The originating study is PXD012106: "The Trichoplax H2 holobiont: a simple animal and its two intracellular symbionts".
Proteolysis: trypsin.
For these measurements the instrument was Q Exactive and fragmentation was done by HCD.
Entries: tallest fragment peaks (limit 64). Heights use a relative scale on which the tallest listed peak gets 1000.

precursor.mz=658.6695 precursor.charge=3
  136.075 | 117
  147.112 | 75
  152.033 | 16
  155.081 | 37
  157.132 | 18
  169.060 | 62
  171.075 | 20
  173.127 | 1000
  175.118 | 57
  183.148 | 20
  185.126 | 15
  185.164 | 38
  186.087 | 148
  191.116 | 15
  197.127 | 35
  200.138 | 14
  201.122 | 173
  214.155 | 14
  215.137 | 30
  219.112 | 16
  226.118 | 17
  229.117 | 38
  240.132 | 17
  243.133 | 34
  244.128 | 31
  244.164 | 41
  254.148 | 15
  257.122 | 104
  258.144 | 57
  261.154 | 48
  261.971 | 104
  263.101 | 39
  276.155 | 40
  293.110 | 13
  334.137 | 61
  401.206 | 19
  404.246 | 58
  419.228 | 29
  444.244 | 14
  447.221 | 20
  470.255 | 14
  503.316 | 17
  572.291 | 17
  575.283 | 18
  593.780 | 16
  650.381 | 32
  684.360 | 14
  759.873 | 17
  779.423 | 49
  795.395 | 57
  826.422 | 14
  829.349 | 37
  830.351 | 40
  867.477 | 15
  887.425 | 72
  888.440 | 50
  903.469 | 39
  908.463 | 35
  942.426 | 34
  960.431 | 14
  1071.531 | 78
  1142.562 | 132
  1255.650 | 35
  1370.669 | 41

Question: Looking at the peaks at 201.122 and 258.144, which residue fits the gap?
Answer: Observed difference: 57.022. Matching residue: glycine (G). Residue mass: 57.021.

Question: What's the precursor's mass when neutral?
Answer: Computed: 1972.987 Da. Method: (m/z − 1.00728) × 3.

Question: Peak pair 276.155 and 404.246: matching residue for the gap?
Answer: Spacing 128.091 -> lysine (K), residue mass 128.095.

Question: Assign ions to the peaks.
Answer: 136.08 -> Imm-Y; 147.11 -> y1; 157.13 -> int. IA-CO; 173.13 -> a2; 185.13 -> int. IA; 186.09 -> int. GQ; 191.12 -> int. AF-CO; 201.12 -> b2; 219.11 -> int. AF; 229.12 -> int. DI; 240.13 -> b3-H2O; 257.12 -> int. GQA; 258.14 -> b3; 263.10 -> int. FD; 276.16 -> y2; 293.11 -> int. YE; 334.14 -> int. AFD; 404.25 -> y3; 447.22 -> int. AFDI; 503.32 -> y4; 650.38 -> y5; 779.42 -> y6; 887.43 -> y15++; 903.47 -> b9; 908.46 -> y7; 1071.53 -> y8; 1142.56 -> y9; 1255.65 -> y10; 1370.67 -> y11

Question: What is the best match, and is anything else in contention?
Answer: SIGQAFDIAYEEFVKEK
Chance of being right: 0.99